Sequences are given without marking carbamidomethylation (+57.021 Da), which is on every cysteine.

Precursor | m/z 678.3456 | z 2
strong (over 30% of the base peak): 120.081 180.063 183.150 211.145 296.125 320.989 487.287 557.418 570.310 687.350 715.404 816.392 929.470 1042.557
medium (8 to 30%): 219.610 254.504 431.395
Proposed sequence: ESPLIETYFTR
Posterior probability: 0.99
Chemical formula: C62H94N14O20
Calculated mass: 1354.6769 Da
Bond coverage: 5 of 10
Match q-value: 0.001
Ions assigned: 687.350 is y5, 816.392 is y6, 929.470 is y7, 1042.557 is y8, 570.310 is y9(2+), 296.125 is b3-18, 183.150 is int. PL-28, 211.145 is int. PL, 120.081 is immonium F

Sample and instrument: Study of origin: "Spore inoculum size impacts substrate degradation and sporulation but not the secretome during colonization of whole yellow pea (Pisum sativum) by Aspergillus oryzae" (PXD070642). Species listed for the study: Lathyrus oleraceus and Aspergillus oryzae RIB40. The sample: material: aqueous extract of colonized pea; time: 7 days; medium: whole yellow pea (solid-state fermentation). Proteins were subjected to digestion with trypsin. Data acquired on Orbitrap Exploris 480.